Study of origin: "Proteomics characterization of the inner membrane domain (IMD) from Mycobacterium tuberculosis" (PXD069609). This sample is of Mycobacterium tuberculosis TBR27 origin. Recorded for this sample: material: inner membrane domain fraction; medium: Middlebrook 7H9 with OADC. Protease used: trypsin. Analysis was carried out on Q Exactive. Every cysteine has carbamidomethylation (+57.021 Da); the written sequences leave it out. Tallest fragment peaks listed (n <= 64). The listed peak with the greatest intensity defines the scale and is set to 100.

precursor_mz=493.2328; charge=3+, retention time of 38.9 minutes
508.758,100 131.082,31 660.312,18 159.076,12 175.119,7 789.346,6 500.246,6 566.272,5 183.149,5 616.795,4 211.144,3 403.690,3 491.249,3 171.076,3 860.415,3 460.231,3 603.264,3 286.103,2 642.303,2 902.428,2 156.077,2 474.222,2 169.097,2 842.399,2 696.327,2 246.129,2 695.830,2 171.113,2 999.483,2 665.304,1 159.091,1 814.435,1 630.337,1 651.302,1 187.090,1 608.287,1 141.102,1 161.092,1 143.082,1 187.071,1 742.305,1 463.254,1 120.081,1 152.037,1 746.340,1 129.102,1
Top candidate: SASTDPLWECRR - 99%
Calculated monoisotopic mass: 1476.6780 Da
Precursor error: -0.9 ppm
Cleavages seen: 9 of 11
What each peak is: {"a2": 131.082, "b2": 159.076, "immonium W": 159.091, "y1": 175.119, "int(PL-CO)": 183.149, "int(PL)": 211.144, "y3++": 246.129, "y5++": 403.690, "y6++": 460.231, "y3-NH3": 474.222, "y3": 491.249, "y7-NH3++": 500.246, "y7++": 508.758, "y8++": 566.272, "y4-NH3": 603.264, "y9-NH3++": 608.287, "y9++": 616.795, "y10-H2O++": 651.302, "y10++": 660.312, "y11++": 695.830, "y11++ M+1": 696.327, "y5-NH3": 789.346, "int(PLWECR)": 842.399, "y6-NH3": 902.428, "y7-NH3": 999.483}